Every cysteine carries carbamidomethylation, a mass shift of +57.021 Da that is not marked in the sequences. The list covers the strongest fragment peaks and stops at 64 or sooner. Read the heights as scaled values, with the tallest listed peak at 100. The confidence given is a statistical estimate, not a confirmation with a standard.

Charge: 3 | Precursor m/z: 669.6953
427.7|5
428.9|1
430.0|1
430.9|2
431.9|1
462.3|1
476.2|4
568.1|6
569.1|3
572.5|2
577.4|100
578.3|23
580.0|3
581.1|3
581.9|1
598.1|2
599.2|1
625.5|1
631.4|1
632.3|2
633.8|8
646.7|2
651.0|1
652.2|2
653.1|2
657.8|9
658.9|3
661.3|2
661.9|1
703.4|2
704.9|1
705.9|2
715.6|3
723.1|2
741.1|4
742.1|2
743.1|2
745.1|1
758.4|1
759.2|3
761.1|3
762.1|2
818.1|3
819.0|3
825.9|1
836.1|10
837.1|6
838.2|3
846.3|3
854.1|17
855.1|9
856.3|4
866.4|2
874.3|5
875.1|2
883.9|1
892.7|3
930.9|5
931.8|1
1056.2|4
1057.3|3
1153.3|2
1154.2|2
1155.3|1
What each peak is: {"846.3": "y7", "577.4": "y10²⁺", "633.8": "y11²⁺", "741.1": "b6", "854.1": "b7", "476.2": "b8²⁺", "581.1": "b10²⁺", "874.3": "b15²⁺", "723.1": "b6-H2O", "836.1": "b7-H2O", "742.1": "b6+i", "837.1": "b7-H2O+i", "855.1": "b7+i"}
Top candidate: FETLSYLPPLTDEQLLK - 0.99
Modifications: none; Molecular formula: C94H147N19O29; Bond coverage: 5 of 16; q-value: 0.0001; Precursor neutral mass: 2006.064 Da; Order taken from the database: F1-Y6, P9-L10, T11-L15, L16-K17

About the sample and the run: Untargeted LC-MS runs of samples labelled Opuntia (prickly pear cactus), in two groups coded E and EndoR that were acquired on different occasions. The sample was digested using trypsin. Fragmentation by CID. Fragments were measured at unit resolution, so match them within 0.5 m/z.